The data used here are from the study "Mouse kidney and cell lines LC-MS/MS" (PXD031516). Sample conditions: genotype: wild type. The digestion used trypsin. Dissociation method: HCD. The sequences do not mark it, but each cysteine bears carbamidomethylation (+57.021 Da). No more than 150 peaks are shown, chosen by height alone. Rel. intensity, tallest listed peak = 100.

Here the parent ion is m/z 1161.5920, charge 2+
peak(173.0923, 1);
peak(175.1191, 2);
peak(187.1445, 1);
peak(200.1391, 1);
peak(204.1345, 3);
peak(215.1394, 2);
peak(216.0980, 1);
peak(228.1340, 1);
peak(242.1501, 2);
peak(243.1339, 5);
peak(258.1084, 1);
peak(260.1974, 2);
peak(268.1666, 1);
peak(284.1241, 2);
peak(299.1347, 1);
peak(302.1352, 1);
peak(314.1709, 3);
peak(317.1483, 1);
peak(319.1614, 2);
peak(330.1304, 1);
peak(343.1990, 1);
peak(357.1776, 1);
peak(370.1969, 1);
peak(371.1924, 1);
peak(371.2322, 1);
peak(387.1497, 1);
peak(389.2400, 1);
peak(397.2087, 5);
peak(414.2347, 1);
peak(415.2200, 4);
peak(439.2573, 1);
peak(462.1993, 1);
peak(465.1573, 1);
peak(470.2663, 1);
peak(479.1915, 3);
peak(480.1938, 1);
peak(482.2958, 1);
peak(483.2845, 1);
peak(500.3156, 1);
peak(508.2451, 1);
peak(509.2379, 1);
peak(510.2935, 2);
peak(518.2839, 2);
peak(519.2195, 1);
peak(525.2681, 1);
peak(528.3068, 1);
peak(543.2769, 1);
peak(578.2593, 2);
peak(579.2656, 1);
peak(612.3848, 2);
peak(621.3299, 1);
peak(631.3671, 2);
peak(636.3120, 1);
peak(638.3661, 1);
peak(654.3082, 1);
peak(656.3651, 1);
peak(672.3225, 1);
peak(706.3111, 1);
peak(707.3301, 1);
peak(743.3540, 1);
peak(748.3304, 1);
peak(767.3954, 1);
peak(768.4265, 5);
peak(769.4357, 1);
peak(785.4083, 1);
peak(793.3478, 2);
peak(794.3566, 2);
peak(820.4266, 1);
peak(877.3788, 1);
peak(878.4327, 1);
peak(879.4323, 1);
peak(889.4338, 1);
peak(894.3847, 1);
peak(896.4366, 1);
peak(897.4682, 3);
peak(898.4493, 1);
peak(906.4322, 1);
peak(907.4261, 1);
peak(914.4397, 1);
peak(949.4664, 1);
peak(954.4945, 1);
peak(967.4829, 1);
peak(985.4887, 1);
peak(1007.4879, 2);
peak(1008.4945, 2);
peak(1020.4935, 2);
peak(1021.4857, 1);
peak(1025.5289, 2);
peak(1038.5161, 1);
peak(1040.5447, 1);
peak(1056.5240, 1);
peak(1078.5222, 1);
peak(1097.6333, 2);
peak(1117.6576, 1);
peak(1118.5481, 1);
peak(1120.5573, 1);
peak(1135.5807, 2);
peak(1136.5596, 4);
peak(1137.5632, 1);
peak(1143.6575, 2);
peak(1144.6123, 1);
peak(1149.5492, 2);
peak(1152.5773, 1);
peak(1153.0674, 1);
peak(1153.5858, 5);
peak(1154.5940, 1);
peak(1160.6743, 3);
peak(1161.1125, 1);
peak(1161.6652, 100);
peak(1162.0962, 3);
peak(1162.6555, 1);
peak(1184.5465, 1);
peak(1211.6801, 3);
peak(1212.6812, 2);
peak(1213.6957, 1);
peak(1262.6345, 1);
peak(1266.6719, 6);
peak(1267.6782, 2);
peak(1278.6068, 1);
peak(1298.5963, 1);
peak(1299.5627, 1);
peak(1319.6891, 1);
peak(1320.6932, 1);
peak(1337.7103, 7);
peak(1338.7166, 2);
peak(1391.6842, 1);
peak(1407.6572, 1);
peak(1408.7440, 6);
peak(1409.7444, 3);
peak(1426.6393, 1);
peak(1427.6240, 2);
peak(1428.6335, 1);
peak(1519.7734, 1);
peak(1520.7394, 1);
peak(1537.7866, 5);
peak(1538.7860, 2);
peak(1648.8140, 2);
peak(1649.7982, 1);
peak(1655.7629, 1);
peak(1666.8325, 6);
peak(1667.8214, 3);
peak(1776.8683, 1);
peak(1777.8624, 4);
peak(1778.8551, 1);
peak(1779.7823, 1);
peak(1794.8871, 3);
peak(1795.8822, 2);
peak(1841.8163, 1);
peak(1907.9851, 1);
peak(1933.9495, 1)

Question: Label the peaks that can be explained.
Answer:
ion	m/z
internal AT	173.09
a2	215.14
internal LQ	242.15
b2	243.13
internal QE	258.11
y2	260.20
internal EAT-H2O	284.12
internal EAT	302.14
b3	314.17
internal EEA	330.13
internal TLQ	343.20
internal LQE	371.19
y3-H2O	371.23
internal QEE	387.15
y3	389.24
b4-H2O	397.21
internal ATLQ	414.23
b4	415.22
internal EHLE	509.24
b5-H2O	510.29
y4	518.28
b5	528.31
y5	631.37
b6	656.37
b7-H2O	767.40
y6	768.43
y6 iso1	769.44
b7	785.41
y15-NH3^2+	889.43
b8-H2O	896.44
y7	897.47
b8	914.44
y16^2+	954.49
b17^2+	967.48
b9	985.49
y8	1025.53
b10-H2O	1038.52
y18^2+	1040.54
b10	1056.52
y9-H2O	1135.58
y9-NH3	1136.56
y9-NH3 iso1	1137.56
y9	1153.59
y9 iso1	1154.59
y10	1266.67
y10 iso1	1267.68
y11-H2O	1319.69
y11-NH3	1320.69
y11	1337.71
y11 iso1	1338.72
y12	1408.74
y12 iso1	1409.74
y13-H2O	1519.77
y13	1537.79
y13 iso1	1538.79
y14-H2O	1648.81
y14	1666.83
y15-H2O	1776.87
y15-NH3	1777.86
y15-NH3 iso1	1778.86
y15	1794.89
y15 iso1	1795.88
y16	1907.99
b17	1933.95

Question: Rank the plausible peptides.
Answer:
#1 LEATLQEEAAIQQEHLEELK: 99%

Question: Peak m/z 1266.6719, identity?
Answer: The peak at m/z 1266.6719 is y10: the last 10 residues (IQQEHLEELK), charge 1+.

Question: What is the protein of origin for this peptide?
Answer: Mitochondrial proton/calcium exchanger protein (Letm1, Q9Z2I0), residues 465 to 484.